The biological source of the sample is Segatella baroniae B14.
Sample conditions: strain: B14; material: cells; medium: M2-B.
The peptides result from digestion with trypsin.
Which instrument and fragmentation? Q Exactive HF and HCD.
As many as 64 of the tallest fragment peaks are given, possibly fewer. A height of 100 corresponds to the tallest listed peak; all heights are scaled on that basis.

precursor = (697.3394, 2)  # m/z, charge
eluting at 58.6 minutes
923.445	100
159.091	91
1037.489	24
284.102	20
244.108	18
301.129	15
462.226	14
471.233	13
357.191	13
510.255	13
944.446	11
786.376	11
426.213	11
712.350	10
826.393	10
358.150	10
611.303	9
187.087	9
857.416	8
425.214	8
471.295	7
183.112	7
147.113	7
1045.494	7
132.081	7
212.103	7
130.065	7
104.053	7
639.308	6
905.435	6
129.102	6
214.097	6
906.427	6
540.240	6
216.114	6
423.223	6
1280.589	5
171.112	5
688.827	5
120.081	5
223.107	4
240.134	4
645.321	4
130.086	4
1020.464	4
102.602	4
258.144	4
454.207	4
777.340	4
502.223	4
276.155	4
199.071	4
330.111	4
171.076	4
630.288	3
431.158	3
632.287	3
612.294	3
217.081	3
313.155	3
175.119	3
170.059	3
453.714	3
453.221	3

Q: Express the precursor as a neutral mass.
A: A neutral mass of 1392.664 Da follows from (m/z − 1.00728) × 2.

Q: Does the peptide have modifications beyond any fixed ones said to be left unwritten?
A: No modification to report.

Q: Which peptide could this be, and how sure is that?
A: LGWNPNTTSFEK (99%)

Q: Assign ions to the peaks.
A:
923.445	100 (y8)
159.091	91 (imm W)
1037.489	24 (y9)
284.102	20 (none)
244.108	18 (int(GW))
301.129	15 (int(WN))
462.226	14 (y8 2+)
471.233	13 (b4)
357.191	13 (b3)
510.255	13 (y4)
944.446	11 (none)
786.376	11 (none)
426.213	11 (none)
712.350	10 (y6)
826.393	10 (y7)
358.150	10 (int(GWN))
611.303	9 (y5)
187.087	9 (none)
857.416	8 (none)
425.214	8 (none)
471.295	7 (none)
183.112	7 (none)
147.113	7 (y1)
1045.494	7 (none)
132.081	7 (none)
212.103	7 (int(NP))
130.065	7 (none)
104.053	7 (none)
639.308	6 (none)
905.435	6 (y8-H2O)
129.102	6 (y1-H2O)
214.097	6 (none)
906.427	6 (none)
540.240	6 (none)
216.114	6 (int(GW-CO))
423.223	6 (y3)
1280.589	5 (y11)
171.112	5 (b2)
688.827	5 (precursor-NH3 2+)
120.081	5 (imm F)
223.107	4 (none)
240.134	4 (none)
645.321	4 (none)
130.086	4 (y1-NH3)
1020.464	4 (y9-NH3)
102.602	4 (none)
258.144	4 (y2-H2O)
454.207	4 (b4-NH3)
777.340	4 (none)
502.223	4 (none)
276.155	4 (y2)
199.071	4 (none)
330.111	4 (none)
171.076	4 (none)
630.288	3 (none)
431.158	3 (none)
632.287	3 (y11-NH3 2+)
612.294	3 (none)
217.081	3 (none)
313.155	3 (none)
175.119	3 (none)
170.059	3 (none)
453.714	3 (y8-NH3 2+)
453.221	3 (b4-H2O)
Probably mixed in: ESMTSAFVDYSR (2+), giving 175.119 is y1, 217.081 is b2, 425.214 is y3, 540.240 is y4, 639.308 is y5, 786.376 is y6, 857.416 is y7, 944.446 is y8, 1045.494 is y9